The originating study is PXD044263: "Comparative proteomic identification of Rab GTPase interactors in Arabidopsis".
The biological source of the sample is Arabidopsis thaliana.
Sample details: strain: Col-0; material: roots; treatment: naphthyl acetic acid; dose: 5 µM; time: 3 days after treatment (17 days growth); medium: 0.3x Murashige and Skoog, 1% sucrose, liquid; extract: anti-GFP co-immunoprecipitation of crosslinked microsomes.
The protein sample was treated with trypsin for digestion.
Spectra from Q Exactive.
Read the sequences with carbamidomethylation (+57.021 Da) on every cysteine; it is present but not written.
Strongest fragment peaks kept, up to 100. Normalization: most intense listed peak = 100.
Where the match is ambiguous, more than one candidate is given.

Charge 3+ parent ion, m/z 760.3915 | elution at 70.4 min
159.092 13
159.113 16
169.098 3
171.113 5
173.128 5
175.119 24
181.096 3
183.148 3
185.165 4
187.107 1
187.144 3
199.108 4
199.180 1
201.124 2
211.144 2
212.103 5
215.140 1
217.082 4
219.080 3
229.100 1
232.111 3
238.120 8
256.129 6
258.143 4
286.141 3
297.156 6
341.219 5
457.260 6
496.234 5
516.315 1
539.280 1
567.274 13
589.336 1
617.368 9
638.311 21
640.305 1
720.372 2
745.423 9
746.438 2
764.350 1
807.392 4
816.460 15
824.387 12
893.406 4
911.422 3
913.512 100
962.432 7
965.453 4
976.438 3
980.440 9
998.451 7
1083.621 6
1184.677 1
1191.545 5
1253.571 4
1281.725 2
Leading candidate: CVVHAAWSSPTGLPAQTLIDR - 99%
Theoretical neutral mass: 2278.1528 Da
Backbone bonds with an ion: 15 of 20
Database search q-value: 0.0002
What each peak is: 175.119: y1 | 516.315: y4 | 617.368: y5 | 745.423: y6 | 816.460: y7 | 913.512: y8 | 457.260: y8++ | 1083.621: y10 | 1184.677: y11 | 1281.725: y12 | 496.234: b4 | 567.274: b5 | 638.311: b6 | 824.387: b7 | 911.422: b8 | 998.451: b9 | 1253.571: b12 | 893.406: b8-H2O | 980.440: b9-H2O | 232.111: a2 | 539.280: a5 | 169.098: internal PA | 171.113: internal GL | 181.096: internal PT-H2O | 183.148: internal LP-CO | 187.144: internal TL-CO | 199.108: internal PT | 211.144: internal LP | 215.140: internal TL | 238.120: internal PTG-H2O | 256.129: internal PTG | 286.141: internal SPT | 297.156: internal PAQ | 159.092: imm W